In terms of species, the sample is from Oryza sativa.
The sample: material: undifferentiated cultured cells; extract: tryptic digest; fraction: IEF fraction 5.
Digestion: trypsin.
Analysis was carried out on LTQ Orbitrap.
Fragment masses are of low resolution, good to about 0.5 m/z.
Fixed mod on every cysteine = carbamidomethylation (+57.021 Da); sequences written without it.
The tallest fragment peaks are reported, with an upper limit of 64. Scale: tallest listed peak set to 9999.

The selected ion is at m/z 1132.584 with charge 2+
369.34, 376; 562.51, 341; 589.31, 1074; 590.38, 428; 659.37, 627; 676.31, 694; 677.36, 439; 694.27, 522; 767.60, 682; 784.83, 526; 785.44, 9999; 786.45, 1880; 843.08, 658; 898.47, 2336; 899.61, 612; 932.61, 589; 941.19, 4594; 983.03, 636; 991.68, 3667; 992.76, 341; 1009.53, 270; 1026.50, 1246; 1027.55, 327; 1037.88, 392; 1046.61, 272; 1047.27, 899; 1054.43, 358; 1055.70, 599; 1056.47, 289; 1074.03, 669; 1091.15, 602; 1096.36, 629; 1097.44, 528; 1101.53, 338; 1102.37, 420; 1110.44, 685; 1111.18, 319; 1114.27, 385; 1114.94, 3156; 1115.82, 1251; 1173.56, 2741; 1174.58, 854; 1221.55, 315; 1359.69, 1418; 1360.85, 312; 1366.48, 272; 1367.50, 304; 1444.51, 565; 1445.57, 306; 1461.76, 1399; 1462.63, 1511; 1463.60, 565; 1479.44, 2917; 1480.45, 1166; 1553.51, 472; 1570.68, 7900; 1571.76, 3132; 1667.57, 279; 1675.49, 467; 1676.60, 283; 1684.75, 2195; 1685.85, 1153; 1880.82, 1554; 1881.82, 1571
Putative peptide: GPQTPVNPNWFQLPVGYHGR [high, 99%]
Chemical formula: C105H150N30O27
Share of listed intensity explained: 77%
Residues whose order the peaks leave open: G1-P2, P5-V6, P8-N9, P14-V15, G16-Y17, H18-R20
Peak assignments:
y3: 369.34
y5: 589.31
y7: 785.44
y8: 898.47
y9: 1026.50
y10: 1173.56
y11: 1359.69
y13: 1570.68
y14: 1684.75
y14^2: 843.08
y16: 1880.82
y16^2: 941.19
y17^2: 991.68
y18^2: 1055.70
b7: 694.27
b12: 1366.48
b13: 1479.44
y9-NH3: 1009.53
b7-H2O: 676.31
b11-NH3: 1221.55
b13-H2O: 1461.76
b13-NH3: 1462.63
y5+i: 590.38
y7+i: 786.45
y8+i: 899.61
y9+i: 1027.55
y10+i: 1174.58
y11+i: 1360.85
b13-NH3+i: 1463.60
b13+i: 1480.45
y13+i: 1571.76
y14+i: 1685.85
y16+i: 1881.82